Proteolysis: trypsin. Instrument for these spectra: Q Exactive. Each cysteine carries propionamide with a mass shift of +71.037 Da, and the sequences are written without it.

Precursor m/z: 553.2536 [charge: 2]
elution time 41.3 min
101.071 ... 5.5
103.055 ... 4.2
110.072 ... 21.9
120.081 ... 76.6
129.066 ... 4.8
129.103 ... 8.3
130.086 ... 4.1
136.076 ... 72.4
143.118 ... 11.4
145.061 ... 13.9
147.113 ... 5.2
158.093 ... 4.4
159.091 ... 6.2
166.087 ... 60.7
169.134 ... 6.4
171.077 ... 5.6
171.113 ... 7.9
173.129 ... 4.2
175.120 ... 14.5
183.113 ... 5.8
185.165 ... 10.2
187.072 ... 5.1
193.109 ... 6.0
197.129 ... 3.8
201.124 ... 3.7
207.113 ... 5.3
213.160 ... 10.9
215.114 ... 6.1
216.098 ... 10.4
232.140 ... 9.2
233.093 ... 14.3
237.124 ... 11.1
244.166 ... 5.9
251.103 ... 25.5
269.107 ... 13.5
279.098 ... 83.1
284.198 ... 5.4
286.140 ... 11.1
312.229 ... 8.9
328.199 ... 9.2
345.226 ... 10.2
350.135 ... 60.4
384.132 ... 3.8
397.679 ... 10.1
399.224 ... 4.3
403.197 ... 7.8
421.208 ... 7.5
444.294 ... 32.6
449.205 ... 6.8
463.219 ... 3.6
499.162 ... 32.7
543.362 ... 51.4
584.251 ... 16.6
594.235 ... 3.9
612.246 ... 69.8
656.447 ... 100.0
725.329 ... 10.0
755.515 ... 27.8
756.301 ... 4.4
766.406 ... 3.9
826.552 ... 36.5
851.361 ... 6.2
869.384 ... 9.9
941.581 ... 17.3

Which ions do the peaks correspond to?
mz,ion
166.087,y1
237.124,y2
269.107,b2
384.132,b3
499.162,b4
612.246,b5
725.329,b6
869.384,b8
594.235,b5-H2O
397.679,b7-H2O^2+
584.251,a5
216.098,SGA internal
110.072,imm H
120.081,imm F

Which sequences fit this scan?
HMDDIISGAF
Conf.: 0.99

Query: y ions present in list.
y1 and y2.

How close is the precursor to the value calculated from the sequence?
Theoretical m/z 553.2528; mass error +1.5 ppm.

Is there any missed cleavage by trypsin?
Missed sites: 0.